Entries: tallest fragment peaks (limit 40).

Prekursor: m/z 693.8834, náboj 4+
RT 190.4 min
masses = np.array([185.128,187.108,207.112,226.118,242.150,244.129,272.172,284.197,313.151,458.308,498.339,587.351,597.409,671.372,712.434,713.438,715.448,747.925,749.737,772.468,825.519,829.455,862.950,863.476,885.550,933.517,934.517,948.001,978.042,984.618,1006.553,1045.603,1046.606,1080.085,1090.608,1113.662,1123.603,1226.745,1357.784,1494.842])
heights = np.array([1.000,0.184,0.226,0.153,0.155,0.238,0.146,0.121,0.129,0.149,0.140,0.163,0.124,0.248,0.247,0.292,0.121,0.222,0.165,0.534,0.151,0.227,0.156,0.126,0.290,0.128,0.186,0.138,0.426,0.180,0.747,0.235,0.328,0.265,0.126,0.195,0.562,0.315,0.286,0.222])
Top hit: IAVSGVSFGPSLYHMLEVLGKEAVLR [near certain]
Modified residues: none; Protein: Glutamate--tRNA ligase (gltX, Q9F724); Residues: 464-489; Species: Chlorobaculum tepidum; Observed mass: 2771.504 Da; Residues the ladder does not order: I1-A2, S4-V6, P10-L12, A23-R26
Assignments:
- y4, 458.308
- y5, 587.351
- y6, 715.448
- y7, 772.468
- y8, 885.550
- y9, 984.618
- y10, 1113.662
- y11, 1226.745
- y12, 1357.784
- y13, 1494.842
- y13^2, 747.925
- y14^2, 829.455
- y17^2, 978.042
- y18^2, 1006.553
- y18^3, 671.372
- y19^2, 1080.085
- y20^2, 1123.603
- b2, 185.128
- b3, 284.197
- internal-VS, 187.108
- internal-VSG-H2O, 226.118
- internal-VSG, 244.129
Likely interfering peptide: EAAHILLNAVGYIDVIIPR, 3+, precursor 693.07. Ions: y2 272.172, y4 498.339, y5 597.409, y6 712.434, y7 825.519, b9 933.517, y9 1045.603

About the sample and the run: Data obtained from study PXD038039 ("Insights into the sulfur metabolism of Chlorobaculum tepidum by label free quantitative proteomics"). Origin (species): Chlorobaculum tepidum TLS. Sample details: material: whole cell lysate; time: 40 hours post incubation. Peptides were generated by digestion with trypsin. Precursor fragmentation: HCD.